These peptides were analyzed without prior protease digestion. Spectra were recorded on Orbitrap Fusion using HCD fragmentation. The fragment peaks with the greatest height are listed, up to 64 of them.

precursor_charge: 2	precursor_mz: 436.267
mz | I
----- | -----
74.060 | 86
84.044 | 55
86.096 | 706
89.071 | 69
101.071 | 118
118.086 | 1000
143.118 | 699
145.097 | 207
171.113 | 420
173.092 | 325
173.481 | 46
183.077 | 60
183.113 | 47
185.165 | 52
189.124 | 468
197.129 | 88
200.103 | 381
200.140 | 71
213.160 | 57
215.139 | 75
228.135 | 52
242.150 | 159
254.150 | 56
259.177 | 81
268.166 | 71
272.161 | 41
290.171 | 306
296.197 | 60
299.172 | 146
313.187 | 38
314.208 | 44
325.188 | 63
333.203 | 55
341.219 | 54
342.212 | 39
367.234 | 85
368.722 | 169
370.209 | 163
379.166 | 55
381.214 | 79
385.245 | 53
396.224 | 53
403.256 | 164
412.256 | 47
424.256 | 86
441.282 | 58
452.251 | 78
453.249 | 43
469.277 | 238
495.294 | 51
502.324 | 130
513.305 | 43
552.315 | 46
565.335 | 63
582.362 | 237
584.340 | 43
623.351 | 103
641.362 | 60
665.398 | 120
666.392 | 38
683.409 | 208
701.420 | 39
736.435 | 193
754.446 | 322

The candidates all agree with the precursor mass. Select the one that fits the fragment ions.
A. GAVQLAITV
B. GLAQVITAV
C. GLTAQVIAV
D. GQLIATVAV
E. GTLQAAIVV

Final answer: B, GLAQVITAV.

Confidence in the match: secure, 99%
Peak identities: y1 at 118.086, y2 at 189.124, y3 at 290.171, y4 at 403.256, y5 at 502.324, y7 at 701.420, b2 at 171.113, b3 at 242.150, b4 at 370.209, b5 at 469.277, b6 at 582.362, b7 at 683.409, b8 at 754.446, y3-H2O at 272.161, y4-H2O at 385.245, b5-NH3 at 452.251, b6-NH3 at 565.335, b7-H2O at 665.398, b8-H2O at 736.435, a2 at 143.118, a4 at 342.212, a5 at 441.282, int(TA-CO) at 145.097, int(TA) at 173.092, int(VI-CO) at 185.165, int(IT-H2O) at 197.129, int(AQ) at 200.103, int(QV-CO) at 200.140, int(VI) at 213.160, int(IT) at 215.139, int(QV) at 228.135, int(VIT-H2O) at 296.197, int(AQV) at 299.172, int(LAQ) at 313.187, int(VIT) at 314.208, int(QVI) at 341.219, int(LAQV) at 412.256, immonium T at 74.060, immonium Q-NH3 at 84.044, immonium L/I at 86.096, immonium Q at 101.071